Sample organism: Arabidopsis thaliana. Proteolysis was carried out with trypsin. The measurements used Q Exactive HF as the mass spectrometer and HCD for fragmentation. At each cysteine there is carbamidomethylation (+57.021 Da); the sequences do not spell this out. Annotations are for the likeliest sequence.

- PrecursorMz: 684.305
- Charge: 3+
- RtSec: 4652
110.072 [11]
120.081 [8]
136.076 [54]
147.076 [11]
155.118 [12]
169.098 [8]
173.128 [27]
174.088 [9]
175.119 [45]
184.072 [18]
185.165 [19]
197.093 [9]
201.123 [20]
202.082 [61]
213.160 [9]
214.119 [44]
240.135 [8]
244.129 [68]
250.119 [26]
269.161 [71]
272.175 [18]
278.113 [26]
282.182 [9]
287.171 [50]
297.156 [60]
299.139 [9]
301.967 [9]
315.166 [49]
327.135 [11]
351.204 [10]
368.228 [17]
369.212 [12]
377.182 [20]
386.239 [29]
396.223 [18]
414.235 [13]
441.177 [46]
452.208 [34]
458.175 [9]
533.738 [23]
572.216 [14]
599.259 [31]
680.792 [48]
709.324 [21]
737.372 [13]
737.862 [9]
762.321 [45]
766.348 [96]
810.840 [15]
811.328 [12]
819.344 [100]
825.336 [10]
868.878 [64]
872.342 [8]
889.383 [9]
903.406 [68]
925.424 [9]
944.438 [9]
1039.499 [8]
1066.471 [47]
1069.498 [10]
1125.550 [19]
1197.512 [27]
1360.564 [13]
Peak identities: 819.34 y13²⁺; 766.35 y7; 903.41 y8; 868.88 y14²⁺; 202.08 b3; 297.16 b4-H2O; 136.08 imm. Y; 287.17 a4; 315.17 b4; 680.79 y11²⁺; 1066.47 y9; 441.18 NYY internal; 762.32 y12²⁺; 175.12 y1; 214.12 VN internal; 452.21 y8²⁺; 599.26 y10²⁺; 386.24 a5; 1197.51 y10; 173.13 SL-CO internal; 250.12 NY-CO internal; 278.11 NY internal; 533.74 y9²⁺; 709.32 y6; 201.12 SL internal; 377.18 VNY internal; 185.17 LV-CO internal; 396.22 b5-H2O; 184.07 b3-H2O; 572.22 NYYM internal; 414.24 b5; 1360.56 y11; 327.14 YY internal; 110.07 imm. H; 213.16 LV internal; 174.09 a3; 458.18 YYM internal; 299.14 YY-CO internal; 925.42 y15²⁺; 120.08 imm. F
Candidates:
#1 GGSLVNYYMYHGGTNFDR	99%
Mods: none
Theoretical neutral mass: 2049.9003 Da
Bonds covered: 11 of 17
Measured neutral mass: 2049.893 Da
Residues whose order the peaks leave open: G1-S3, G13-D17